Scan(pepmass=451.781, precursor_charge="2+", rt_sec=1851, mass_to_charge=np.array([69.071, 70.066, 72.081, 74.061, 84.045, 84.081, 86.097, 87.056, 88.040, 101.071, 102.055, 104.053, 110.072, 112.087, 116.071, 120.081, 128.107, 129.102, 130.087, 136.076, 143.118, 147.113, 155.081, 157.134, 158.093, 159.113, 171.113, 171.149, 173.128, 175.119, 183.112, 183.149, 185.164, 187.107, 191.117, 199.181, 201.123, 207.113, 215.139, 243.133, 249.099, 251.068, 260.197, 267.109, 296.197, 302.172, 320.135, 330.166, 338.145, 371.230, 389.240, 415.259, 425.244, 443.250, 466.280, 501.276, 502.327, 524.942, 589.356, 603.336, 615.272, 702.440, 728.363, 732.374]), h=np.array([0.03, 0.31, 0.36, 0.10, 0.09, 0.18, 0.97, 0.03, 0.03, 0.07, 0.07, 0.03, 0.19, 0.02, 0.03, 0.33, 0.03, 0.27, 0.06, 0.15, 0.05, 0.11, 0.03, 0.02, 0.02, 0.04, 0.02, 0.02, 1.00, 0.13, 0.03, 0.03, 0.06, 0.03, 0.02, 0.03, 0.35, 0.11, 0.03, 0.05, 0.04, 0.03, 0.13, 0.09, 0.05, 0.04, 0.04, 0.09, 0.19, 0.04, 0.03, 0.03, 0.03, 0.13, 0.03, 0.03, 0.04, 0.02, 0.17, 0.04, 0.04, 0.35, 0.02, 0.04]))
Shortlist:
- TVISLEIK: near certain, 99%
PTMs: none
Elemental formula: C41H75N9O13
Theoretical neutral mass: 901.5484 Da
Cleavages seen: 6 of 7
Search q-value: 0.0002
Ion assignments:
  72.081 imm. V
  74.061 a1
  84.045 imm. E-H2O
  84.081 imm. K-NH3
  86.097 imm. L/I
  102.055 imm. E
  129.102 y1-H2O
  130.087 y1-NH3
  147.113 y1
  173.128 a2
  183.112 b2-H2O
  201.123 b2
  215.139 internal-LE-CO
  243.133 internal-LE
  260.197 y2
  296.197 b3-H2O
  330.166 internal-SLE
  371.230 y3-H2O
  389.240 y3
  443.250 internal-ISLE
  502.327 y4
  589.356 y5
  702.440 y6

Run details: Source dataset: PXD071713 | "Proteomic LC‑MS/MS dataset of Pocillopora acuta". The sample originates from Pocillopora acuta. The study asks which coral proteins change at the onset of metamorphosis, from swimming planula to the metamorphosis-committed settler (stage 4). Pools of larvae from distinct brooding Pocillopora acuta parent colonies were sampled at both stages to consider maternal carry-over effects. Recorded for this sample: material: whole larvae (pool of 10); time: planula larva. Protein cleavage by trypsin. Acquisition details: instrument Q Exactive HF, fragmentation HCD.